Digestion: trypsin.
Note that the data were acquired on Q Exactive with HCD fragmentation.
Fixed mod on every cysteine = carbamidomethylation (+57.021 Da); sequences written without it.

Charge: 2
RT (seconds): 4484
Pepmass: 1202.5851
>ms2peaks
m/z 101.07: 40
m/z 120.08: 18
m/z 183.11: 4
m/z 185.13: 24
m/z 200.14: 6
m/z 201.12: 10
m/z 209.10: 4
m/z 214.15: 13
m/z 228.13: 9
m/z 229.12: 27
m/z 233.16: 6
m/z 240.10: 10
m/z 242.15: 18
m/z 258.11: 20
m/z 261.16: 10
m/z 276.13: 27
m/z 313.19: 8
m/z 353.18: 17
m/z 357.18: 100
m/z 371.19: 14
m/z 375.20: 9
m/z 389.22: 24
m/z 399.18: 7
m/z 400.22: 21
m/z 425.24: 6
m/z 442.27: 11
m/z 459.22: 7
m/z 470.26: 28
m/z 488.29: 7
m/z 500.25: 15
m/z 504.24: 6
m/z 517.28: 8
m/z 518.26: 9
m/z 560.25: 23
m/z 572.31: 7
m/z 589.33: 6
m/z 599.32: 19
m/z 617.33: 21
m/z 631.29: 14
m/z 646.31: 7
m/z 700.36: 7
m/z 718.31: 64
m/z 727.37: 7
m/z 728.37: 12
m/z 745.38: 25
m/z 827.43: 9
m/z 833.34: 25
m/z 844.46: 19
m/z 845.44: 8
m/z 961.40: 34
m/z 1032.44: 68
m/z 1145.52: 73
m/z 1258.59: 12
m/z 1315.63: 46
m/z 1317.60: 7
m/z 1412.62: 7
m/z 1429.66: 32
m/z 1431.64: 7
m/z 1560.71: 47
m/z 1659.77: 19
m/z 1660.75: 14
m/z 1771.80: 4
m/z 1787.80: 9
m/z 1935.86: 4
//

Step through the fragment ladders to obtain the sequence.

For the precursor at m/z 1202.5851 in charge state 2+, the neutral mass is 2403.156 Da.

y ions, from the C-terminus, starting at water plus a proton (19.018):
y1 185.13: +166.11 = R(+10.01)
y2 313.19: +128.06 = Q
y3 400.22: +87.03 = S
y4 560.25: +160.03 = C(+57.02)
y5 631.29: +71.04 = A
y6 718.31: +87.02 = S
y7 833.34: +115.03 = D
y8 961.40: +128.06 = Q
y9 1032.44: +71.04 = A
y10 1145.52: +113.08 = L/I
y11 1258.59: +113.07 = L/I
y12 1315.63: +57.04 = G
y13 1429.66: +114.03 = N
y14 1560.71: +131.05 = M
y15 1659.77: +99.06 = V
The whole peptide (MH+) lies 744.39 above the last y ion, matching residues left unassigned

The b ions, taken from the N-terminus, build up from a proton (1.007):
b2 229.12: +228.11 = a mass that would fit D + L/I, or E + V, or M + P
b3 357.18: +128.06 = Q
b4 470.26: +113.08 = L/I
b5 617.33: +147.07 = F
b6 745.38: +128.05 = Q
b7 844.46: +99.08 = V

From these steps alone: [228.11]QLFQVMNGLLAQDSACSQR[+10.0083]. Each L may be isoleucine.

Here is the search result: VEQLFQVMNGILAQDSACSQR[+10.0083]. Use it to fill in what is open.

The gap of 228.11 is VE, calculated 228.111.
The peptide's calculated mass is 2403.155 Da.

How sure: 99%
What each peak is:
- 357.18: b3
- 1145.52: y10
- 1032.44: y9
- 718.31: y6
- 1560.71: y14
- 1315.63: y12
- 101.07: immonium Q
- 961.40: y8
- 1429.66: y13
- 470.26: b4
- 229.12: b2
- 276.13: FQ internal
- 833.34: y7
- 745.38: b6
- 185.13: y1
- 389.22: QLF internal
- 560.25: y4
- 617.33: b5
- 400.22: y3
- 258.11: EQ internal
- 844.46: b7
- 1659.77: y15
- 599.32: b5-H2O
- 242.15: QL internal
- 120.08: immonium F
- 353.18: EQL-H2O internal
- 631.29: y5
- 371.19: EQL internal
- 214.15: QL-CO internal
- 1258.59: y11
- 442.27: a4
- 261.16: LF internal
- 201.12: a2
- 240.10: EQ-H2O internal
- 228.13: QV internal
- 375.20: FQV internal
- 518.26: EQLF internal
- 827.43: b7-NH3
- 517.28: QLFQ internal
- 313.19: y2
- 488.29: LFQV internal
- 727.37: b6-H2O
- 589.33: a5
- 200.14: QV-CO internal
- 233.16: LF-CO internal